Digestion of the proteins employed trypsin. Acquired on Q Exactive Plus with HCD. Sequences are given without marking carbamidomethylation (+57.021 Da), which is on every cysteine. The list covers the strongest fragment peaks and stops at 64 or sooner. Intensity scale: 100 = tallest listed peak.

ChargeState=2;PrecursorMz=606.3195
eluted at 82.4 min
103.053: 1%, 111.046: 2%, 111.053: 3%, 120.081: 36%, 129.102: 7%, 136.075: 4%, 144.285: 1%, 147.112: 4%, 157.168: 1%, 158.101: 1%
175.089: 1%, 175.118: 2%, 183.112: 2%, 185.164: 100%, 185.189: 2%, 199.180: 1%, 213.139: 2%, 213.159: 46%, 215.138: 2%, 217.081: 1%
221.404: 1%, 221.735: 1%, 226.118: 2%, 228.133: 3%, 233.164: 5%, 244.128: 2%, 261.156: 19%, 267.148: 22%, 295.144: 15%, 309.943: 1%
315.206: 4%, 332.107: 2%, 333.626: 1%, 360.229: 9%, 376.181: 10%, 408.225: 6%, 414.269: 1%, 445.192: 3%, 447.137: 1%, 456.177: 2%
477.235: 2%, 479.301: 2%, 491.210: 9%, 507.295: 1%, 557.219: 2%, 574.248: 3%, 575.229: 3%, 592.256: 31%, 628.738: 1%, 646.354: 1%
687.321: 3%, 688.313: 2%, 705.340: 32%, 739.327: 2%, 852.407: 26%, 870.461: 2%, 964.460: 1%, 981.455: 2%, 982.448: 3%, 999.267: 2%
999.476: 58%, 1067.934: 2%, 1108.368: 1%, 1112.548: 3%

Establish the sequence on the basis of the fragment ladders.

The precursor is at m/z 606.3195, its charge is 2+, and its neutral mass is 1210.624 Da.

Stepping through the y ions from the C-terminus, beginning from water plus a proton (19.018):
y1 147.112: +128.094 = K
y2 261.156: +114.044 = N
y3 376.181: +115.025 = D
y4 491.210: +115.029 = D
y5 592.256: +101.046 = T
y6 705.340: +113.084 = L/I
y7 852.407: +147.067 = F
y8 999.476: +147.069 = F
Going from the last y ion to the whole peptide (MH+): 212.16 = possibly L/I + V

The b-ion series, read from the N-terminus, with a start of 1.007 (one proton):
b2 213.159: +212.152 = possibly L/I + V
b3 360.229: +147.070 = F
b4 507.295: +147.066 = F

From these steps alone: <gap 212.152>FFLTDDNK. L stands for leucine or isoleucine, which have the same mass.

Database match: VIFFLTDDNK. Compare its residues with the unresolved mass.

Gap 212.152 -> VI (212.152)
The peptide's calculated mass is 1210.623 Da.

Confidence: confident, 99%
Matched peaks:
| m/z | ion |
|---|---|
| 185.164 | a2+ |
| 999.476 | y8+ |
| 213.159 | b2+ |
| 120.081 | imm F |
| 705.340 | y6+ |
| 592.256 | y5+ |
| 852.407 | y7+ |
| 267.148 | internal FF-CO |
| 261.156 | y2+ |
| 295.144 | internal FF |
| 376.181 | y3+ |
| 360.229 | b3+ |
| 491.210 | y4+ |
| 129.102 | y1-H2O+ |
| 408.225 | internal IFF |
| 147.112 | y1+ |
| 445.192 | internal LTDD |
| 575.229 | y5-NH3+ |
| 982.448 | y8-NH3+ |
| 574.248 | y5-H2O+ |
| 244.128 | y2-NH3+ |
| 215.138 | internal LT |
| 479.301 | a4+ |
| 477.235 | internal FLTD |
| 332.107 | internal TDD |
| 688.313 | y6-NH3+ |
| 507.295 | b4+ |
| 217.081 | internal TD |